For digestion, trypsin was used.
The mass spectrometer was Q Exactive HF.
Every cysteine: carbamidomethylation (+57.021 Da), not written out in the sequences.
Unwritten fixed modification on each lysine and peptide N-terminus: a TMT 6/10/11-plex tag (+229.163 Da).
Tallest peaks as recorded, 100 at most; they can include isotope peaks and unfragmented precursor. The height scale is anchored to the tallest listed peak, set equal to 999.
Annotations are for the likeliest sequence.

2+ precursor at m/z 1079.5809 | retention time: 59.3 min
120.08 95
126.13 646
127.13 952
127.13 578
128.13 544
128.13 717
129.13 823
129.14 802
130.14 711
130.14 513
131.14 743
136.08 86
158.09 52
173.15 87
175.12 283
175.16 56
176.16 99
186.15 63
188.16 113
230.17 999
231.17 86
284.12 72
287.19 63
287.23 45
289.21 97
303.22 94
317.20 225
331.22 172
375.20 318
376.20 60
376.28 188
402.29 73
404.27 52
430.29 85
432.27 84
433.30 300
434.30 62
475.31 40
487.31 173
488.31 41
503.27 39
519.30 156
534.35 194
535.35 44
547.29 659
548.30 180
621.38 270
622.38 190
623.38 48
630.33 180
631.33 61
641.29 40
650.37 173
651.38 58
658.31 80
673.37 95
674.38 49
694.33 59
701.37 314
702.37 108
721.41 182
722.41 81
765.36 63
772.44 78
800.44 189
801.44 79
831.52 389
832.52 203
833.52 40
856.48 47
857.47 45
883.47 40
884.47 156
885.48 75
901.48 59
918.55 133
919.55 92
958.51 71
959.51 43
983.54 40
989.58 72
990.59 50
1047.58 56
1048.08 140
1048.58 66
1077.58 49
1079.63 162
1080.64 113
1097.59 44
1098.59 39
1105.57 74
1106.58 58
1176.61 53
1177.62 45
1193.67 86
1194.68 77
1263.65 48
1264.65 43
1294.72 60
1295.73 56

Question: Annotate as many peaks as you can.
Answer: 376.28 (y(1) +K) | 433.30 (y(2) +G) | 534.35 (y(3) +T) | 621.38 (y(4) +S) | 831.52 (y(6) +PL) | 918.55 (y(7) +S) | 989.58 (y(8) +A) | 1193.67 (y(10) +GF) | 1294.72 (y(11) +T) | 331.22 (b(1) +T) | 432.27 (b(2) +T) | 547.29 (b(3) +D) | 694.33 (b(4) +M(+15.99)) | 765.36 (b(5) +A) | 630.33 (b(4)-CH4SO) | 701.37 (b(5)-CH4SO) | 800.44 (b(6)-CH4SO) | 901.48 (b(7)-CH4SO) | 958.51 (b(8)-CH4SO) | 1105.57 (b(9)-CH4SO) | 1176.61 (b(10)-CH4SO) | 1263.65 (b(11)-CH4SO) | 303.22 (a(1)) | 404.27 (a(2)) | 519.30 (a(3)) | 1047.58 (precursor-CH4SO++) | 120.08 (imm. F) | 230.17 (whole tag) | 126.13 (reporter) | 127.13 (reporter) | 127.13 (reporter) | 128.13 (reporter) | 128.13 (reporter) | 129.13 (reporter) | 129.14 (reporter) | 130.14 (reporter) | 130.14 (reporter) | 131.14 (reporter) | 231.17 (whole tag M+1) | 434.30 (y(2) M+1) | 535.35 (y(3) M+1) | 548.30 (b(3) M+1) | 622.38 (y(4) M+1) | 623.38 (y(4) M+2) | 631.33 (b(4)-CH4SO M+1) | 702.37 (b(5)-CH4SO M+1) | 801.44 (b(6)-CH4SO M+1) | 832.52 (y(6) M+1) | 833.52 (y(6) M+2) | 919.55 (y(7) M+1) | 959.51 (b(8)-CH4SO M+1) | 990.59 (y(8) M+1) | 1106.58 (b(9)-CH4SO M+1) | 1177.62 (b(10)-CH4SO M+1) | 1194.68 (y(10) M+1) | 1264.65 (b(11)-CH4SO M+1) | 1295.73 (y(11) M+1)

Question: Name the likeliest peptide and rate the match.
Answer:
1. TTDM(+15.99)AVTGFASPLSTGK 99%

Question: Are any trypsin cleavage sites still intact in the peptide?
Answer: None.

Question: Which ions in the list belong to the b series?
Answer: b1, b2, b3, b4 and b5.

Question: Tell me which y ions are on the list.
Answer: y1, y2, y3, y4, y6, y7, y8, y10 and y11.

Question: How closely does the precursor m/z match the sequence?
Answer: Since the calculated m/z is 1079.5769, the error works out to +3.7 ppm.